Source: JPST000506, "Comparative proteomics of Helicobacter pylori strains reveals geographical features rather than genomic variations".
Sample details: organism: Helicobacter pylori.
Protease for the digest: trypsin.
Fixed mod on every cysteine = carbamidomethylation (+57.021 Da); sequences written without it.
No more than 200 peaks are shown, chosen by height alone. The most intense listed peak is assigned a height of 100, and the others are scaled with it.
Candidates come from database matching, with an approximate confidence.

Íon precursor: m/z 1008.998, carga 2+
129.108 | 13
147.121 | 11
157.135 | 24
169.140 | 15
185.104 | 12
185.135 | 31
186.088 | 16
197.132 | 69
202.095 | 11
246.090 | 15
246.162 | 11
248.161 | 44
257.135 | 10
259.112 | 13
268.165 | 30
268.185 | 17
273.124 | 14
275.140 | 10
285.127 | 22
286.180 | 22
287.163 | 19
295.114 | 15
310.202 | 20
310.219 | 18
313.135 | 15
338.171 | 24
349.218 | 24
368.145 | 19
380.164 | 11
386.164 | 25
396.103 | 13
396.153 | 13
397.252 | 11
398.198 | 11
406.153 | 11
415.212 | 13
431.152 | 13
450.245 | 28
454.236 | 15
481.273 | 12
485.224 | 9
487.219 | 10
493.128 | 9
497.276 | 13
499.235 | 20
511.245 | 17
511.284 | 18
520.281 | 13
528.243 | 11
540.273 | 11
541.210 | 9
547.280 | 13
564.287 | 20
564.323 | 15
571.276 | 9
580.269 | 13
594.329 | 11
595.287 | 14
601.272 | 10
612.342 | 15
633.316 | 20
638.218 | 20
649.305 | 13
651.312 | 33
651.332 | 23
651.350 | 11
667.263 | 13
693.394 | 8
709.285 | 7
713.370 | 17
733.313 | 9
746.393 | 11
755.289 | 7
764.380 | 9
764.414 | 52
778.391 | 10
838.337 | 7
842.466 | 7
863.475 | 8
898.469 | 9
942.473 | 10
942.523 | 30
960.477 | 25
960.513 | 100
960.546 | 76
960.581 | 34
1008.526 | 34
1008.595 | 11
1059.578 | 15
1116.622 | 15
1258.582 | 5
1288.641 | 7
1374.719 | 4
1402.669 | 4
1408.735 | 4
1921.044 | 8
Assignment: ALTANGSNGDGVPVLSNTTTK
How sure: 0.99
Alternative assignments: none in contention
Modified residues: none
Molecular formula: C83H141N25O33
Theoretical neutral mass: 2016.0124 Da
Matched intensity: 33%
Cleavages seen: 14 of 20
Measured neutral mass: 2015.981 Da
Residues whose order the peaks leave open: A1-L2, A4-S7, G9-D10, T20-K21
Peak annotations:
* 157.135 = a2+
* 185.135 = b2+
* 248.161 = y2+
* 268.165 = b3-H2O+
* 286.180 = b3+
* 349.218 = y3+
* 450.245 = y4+
* 454.236 = b5-NH3+
* 511.245 = b6-NH3+
* 511.284 = internal PVLSN
* 547.280 = y5-NH3+
* 564.287 = y5+
* 612.342 = internal PVLSNT
* 633.316 = y6-H2O+
* 651.332 = y6+
* 746.393 = y7-H2O+
* 764.414 = y7+
* 863.475 = y8+
* 942.523 = y9-H2O+
* 960.546 = y9+
* 1059.578 = y10+
* 1116.622 = y11+
* 1288.641 = y13+
* 1402.669 = y14+